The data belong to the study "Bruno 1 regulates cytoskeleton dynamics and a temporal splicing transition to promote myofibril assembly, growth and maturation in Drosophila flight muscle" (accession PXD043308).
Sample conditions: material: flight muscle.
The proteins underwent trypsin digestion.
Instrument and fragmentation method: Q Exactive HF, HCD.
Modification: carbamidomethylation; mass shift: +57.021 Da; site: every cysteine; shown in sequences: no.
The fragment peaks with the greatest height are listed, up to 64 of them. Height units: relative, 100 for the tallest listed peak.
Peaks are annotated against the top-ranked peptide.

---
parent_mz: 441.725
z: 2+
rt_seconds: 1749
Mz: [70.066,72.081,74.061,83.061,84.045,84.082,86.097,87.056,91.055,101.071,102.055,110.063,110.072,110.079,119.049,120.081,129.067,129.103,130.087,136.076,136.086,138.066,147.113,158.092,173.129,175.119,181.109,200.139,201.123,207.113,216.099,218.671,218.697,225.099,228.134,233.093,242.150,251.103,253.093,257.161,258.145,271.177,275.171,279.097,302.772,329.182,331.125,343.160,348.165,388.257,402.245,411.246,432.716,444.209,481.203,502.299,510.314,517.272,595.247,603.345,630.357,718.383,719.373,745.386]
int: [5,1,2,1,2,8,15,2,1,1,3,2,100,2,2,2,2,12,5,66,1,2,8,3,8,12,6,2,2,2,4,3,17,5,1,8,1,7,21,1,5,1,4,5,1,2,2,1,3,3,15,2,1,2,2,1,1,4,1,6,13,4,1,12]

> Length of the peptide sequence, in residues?
Number of residues: 7.

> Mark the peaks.
86.097 -> immonium L/I, 87.056 -> immonium N, 110.072 -> immonium H, 158.092 -> y1-NH3, 175.119 -> y1, 200.139 -> internal-NL-CO, 225.099 -> a2, 228.134 -> internal-NL, 253.093 -> b2, 271.177 -> y2-NH3, 343.160 -> internal-LDN, 348.165 -> b3-H2O, 402.245 -> y3, 432.716 -> p-H2O^2+, 481.203 -> b4, 517.272 -> y4, 595.247 -> b5, 630.357 -> y5, 745.386 -> y6

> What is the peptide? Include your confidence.
HDLDNLR, 0.99